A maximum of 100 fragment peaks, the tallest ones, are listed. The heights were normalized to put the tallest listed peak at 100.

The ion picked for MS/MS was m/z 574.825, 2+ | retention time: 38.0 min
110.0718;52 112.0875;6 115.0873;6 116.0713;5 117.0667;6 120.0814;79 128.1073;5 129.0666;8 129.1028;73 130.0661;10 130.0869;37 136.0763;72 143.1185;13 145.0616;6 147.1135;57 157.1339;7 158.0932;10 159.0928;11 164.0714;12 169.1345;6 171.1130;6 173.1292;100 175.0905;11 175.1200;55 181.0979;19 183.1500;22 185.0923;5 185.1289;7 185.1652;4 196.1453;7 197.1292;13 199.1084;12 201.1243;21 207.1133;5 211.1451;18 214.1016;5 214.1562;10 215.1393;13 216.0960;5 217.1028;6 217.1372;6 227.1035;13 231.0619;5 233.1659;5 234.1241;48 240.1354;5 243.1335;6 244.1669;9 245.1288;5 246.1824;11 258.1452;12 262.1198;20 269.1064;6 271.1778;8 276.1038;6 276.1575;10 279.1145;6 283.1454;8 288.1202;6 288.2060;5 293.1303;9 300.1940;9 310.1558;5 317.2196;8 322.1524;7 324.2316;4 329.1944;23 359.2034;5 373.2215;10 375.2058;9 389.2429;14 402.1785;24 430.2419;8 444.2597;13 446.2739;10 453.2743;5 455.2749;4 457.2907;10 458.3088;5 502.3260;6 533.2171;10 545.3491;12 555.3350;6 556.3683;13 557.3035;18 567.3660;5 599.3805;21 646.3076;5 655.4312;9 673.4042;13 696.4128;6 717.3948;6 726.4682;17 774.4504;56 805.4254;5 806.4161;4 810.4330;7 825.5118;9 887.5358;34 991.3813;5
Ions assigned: 112.0875 (immonium R-NH3) | 120.0814 (immonium F) | 158.0932 (y1-NH3) | 175.1200 (y1) | 234.1241 (a2) | 240.1354 (int SAV-H2O) | 258.1452 (int SAV) | 262.1198 (b2) | 271.1778 (y2-NH3) | 288.2060 (y2) | 375.2058 (b3) | 458.3088 (y4) | 545.3491 (y5) | 673.4042 (y6) | 774.4504 (y7) | 887.5358 (y8)
Best hit: NFITQSAVIR
P(correct): 99%
Mods: none
Matched intensity: 26%
Measured neutral mass: 1147.635 Da

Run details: Proteins were digested with trypsin. The technique used to fragment the peptides was HCD.